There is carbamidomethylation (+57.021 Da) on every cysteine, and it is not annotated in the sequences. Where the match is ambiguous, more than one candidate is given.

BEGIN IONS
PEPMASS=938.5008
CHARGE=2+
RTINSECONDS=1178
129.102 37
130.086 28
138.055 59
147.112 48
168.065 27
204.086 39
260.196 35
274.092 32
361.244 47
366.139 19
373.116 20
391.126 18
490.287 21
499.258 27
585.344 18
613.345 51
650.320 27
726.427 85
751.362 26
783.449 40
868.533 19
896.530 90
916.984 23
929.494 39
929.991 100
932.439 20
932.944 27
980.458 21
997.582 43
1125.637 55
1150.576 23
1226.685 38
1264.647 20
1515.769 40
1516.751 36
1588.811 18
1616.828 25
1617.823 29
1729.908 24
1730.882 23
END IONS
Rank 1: RQTQVLGLTQTCETLK
Match confidence: 0.99
Alternatives: -
Matched intensity: 75%
Organism: Homo sapiens
Peaks accounted for:
- y1+, 147.112
- y2+, 260.196
- y3+, 361.244
- y4+, 490.287
- y5+, 650.320
- y6+, 751.362
- y8+, 980.458
- y10+, 1150.576
- b5+, 613.345
- b6+, 726.427
- b7+, 783.449
- b8+, 896.530
- b9+, 997.582
- b10+, 1125.637
- b11+, 1226.685
- b13+, 1515.769
- b14+, 1616.828
- b15+, 1729.908
- y1-H2O+, 129.102
- y1-NH3+, 130.086
- a5+, 585.344
- a8+, 868.533
- a14+, 1588.811
- p-H2O++, 929.494
- p-NH3++, 929.991
- int(TCE-H2O), 373.116
- int(TCE), 391.126
- b14+ 13C, 1617.823

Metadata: Origin (species): Homo sapiens. Conditions of this sample: material: extracellular vesicles from monocyte-derived macrophages. Proteins were subjected to digestion with trypsin. Fragment ions were generated by HCD.